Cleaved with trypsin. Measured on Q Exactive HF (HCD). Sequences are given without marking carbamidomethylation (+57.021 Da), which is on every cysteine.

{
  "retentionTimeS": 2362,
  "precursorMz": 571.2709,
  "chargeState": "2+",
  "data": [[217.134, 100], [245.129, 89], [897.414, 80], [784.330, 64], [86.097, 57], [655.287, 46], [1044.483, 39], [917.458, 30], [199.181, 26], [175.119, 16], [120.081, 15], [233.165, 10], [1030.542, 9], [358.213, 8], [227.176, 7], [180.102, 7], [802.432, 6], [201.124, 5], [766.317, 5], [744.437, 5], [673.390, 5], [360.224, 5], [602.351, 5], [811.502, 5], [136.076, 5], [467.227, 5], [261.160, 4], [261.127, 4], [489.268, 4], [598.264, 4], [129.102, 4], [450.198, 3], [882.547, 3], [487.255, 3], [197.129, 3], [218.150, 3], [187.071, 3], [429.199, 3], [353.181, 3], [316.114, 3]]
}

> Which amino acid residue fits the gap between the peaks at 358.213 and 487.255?
The gap equals 129.042 and corresponds to glutamate (E), which has a residue mass of 129.043.

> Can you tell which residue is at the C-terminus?
R, that is, arginine.

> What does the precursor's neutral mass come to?
Applying (m/z − 1.00728) × 2 yields 1140.527 Da.

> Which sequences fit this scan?
PFIEGMYER
Match probability: 99%

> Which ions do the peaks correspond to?
a2	217.134
b2	245.129
y7	897.414
y6	784.330
Imm-L/I	86.097
y5	655.287
y8	1044.483
y1	175.119
Imm-F	120.081
int(FI-CO)	233.165
b3	358.213
y6-H2O	766.317
Imm-Y	136.076
y3	467.227
int(FI)	261.160
y4	598.264
y3-NH3	450.198
b4	487.255
int(EG)	187.071

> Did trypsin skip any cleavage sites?
It has none.